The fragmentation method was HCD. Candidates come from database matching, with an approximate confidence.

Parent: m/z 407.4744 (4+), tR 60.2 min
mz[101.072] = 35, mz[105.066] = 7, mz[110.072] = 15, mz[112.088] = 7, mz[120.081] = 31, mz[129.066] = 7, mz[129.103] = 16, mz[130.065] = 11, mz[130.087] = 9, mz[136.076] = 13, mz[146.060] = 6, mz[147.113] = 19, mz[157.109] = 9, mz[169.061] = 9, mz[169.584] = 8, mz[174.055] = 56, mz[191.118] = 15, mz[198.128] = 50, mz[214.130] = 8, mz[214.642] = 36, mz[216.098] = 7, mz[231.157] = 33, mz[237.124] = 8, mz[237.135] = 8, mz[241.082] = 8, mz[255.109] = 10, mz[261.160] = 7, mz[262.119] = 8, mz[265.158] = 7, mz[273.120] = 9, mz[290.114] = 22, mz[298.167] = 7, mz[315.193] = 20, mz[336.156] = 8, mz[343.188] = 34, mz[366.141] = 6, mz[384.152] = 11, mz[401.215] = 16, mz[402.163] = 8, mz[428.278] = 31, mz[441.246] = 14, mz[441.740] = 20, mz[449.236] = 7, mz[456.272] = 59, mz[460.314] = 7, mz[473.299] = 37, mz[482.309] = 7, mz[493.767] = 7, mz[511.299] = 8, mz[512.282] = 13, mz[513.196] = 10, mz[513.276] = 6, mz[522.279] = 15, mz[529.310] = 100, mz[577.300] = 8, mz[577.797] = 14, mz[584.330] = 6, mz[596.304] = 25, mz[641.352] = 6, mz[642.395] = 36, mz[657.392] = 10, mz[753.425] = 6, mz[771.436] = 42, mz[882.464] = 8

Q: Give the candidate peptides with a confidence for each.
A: RWLQGSQELPREK [0.99]

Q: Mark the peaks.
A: y4 at 529.310 | b3 at 456.272 | y6 at 771.436 | y5 at 642.395 | imm Q at 101.072 | b2 at 343.188 | a3 at 428.278 | a2 at 315.193 | y7-NH3^2+ at 441.740 | y1 at 147.113 | y1-H2O at 129.103 | y9^2+ at 522.279 | y7-H2O^2+ at 441.246 | y10-NH3^2+ at 577.797 | y4-NH3 at 512.282 | int(QGS-H2O) at 255.109 | int(QGS) at 273.120 | y1-NH3 at 130.087 | y4-H2O at 511.299 | y10-H2O^2+ at 577.300 | y7-NH3 at 882.464 | int(GSQE) at 402.163 | int(SQ) at 216.098 | imm R-NH3 at 112.088 | y4^2+ at 265.158 | y8^2+ at 493.767 | y9-H2O^2+ at 513.276 | b4 at 584.330 | y6-H2O at 753.425 | b5 at 641.352

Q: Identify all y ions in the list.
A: y1, y4, y5, y6, y8 and y9.

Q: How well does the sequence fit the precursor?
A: Theory gives m/z 407.4732; the error is then +2.9 ppm.